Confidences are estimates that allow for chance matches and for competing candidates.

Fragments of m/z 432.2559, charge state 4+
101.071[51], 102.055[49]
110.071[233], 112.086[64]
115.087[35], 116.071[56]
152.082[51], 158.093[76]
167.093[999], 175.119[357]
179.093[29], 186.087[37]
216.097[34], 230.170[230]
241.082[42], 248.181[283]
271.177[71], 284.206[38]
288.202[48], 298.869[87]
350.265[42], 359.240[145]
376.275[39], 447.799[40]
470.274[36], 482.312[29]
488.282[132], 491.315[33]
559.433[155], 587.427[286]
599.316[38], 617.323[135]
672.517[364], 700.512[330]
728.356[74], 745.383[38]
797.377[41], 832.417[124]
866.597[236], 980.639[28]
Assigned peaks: 101.071 [imm(Q)], 102.055 [imm(E)], 110.071 [imm(H)], 112.086 [imm(R-NH3)], 158.093 [y1-NH3+], 175.119 [y1+], 216.097 [internal-SQ], 230.170 [intact tag], 271.177 [y2-NH3+], 288.202 [y2+], 298.869 [b3+++], 359.240 [y3+], 447.799 [b3++], 470.274 [y4-H2O+], 482.312 [b4-H2O++], 488.282 [y4+], 491.315 [b4++], 559.433 [a1+], 587.427 [b1+], 599.316 [y5-H2O+], 617.323 [y5+], 672.517 [a2+], 700.512 [b2+], 728.356 [y6-NH3+], 745.383 [y6+], 832.417 [y7+], 866.597 [a3+]
What it could be:
* [TMT6plex]-K[TMT6plex]IH[Carbamidomethyl]SQEEALR, probability 90%
PTMs: a TMT 6/10/11-plex tag on the N-terminus, a TMT 6/10/11-plex tag on K1 and carbamidomethylation on H3; Calculated monoisotopic mass: 1724.9939 Da; Precursor mass error: +0.3 ppm; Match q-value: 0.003; Protein match: Pyridoxal kinase (PDXK, O00764); Precursor neutral mass: 1724.994 Da; Residues the ladder does not order: none

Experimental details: Sample species: Homo sapiens. Lysate mix (HEK293, K-562, placenta, HepG2) incubated with kinobeads and inhibitor dose series (30 uM start, 5-fold dilution); TMT labelled, no offline fractionation, Orbitrap LC-MS/MS. Conditions of this sample: material: lysate mix of HEK293, K-562, HepG2 cells and placenta; method: kinobeads pull-down, TMT labelled. Digestion protease: trypsin.